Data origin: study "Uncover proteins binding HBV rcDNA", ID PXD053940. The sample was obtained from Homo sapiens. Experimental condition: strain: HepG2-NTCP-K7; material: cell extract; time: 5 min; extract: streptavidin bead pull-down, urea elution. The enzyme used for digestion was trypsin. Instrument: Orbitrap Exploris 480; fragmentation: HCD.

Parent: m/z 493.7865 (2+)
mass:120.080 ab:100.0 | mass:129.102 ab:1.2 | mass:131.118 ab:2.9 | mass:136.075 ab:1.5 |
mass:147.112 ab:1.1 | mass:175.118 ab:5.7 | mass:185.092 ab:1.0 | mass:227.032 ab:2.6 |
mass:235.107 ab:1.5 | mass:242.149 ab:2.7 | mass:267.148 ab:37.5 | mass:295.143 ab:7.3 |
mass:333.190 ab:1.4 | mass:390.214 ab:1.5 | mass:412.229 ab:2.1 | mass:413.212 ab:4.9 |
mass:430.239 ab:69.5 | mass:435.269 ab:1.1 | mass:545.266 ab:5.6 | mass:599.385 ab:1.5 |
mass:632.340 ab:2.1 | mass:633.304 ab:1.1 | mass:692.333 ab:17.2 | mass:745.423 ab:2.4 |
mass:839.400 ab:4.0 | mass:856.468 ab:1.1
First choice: IQILEGWK (prob. 90%)
Molecular formula: C47H75N11O12
Calculated monoisotopic mass: 985.5597 Da
Mass error: -1.2 ppm
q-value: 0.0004
Source protein: NAD(P)H dehydrogenase [quinone] 1 (NQO1, P15559)
Stretches of unproven order: I1-Q2, L4-E5
Fragment ions: 242.149 is b2, 745.423 is y6, 632.340 is y5, 390.214 is y3, 333.190 is y2, 129.102 is y1-H2O, 147.112 is y1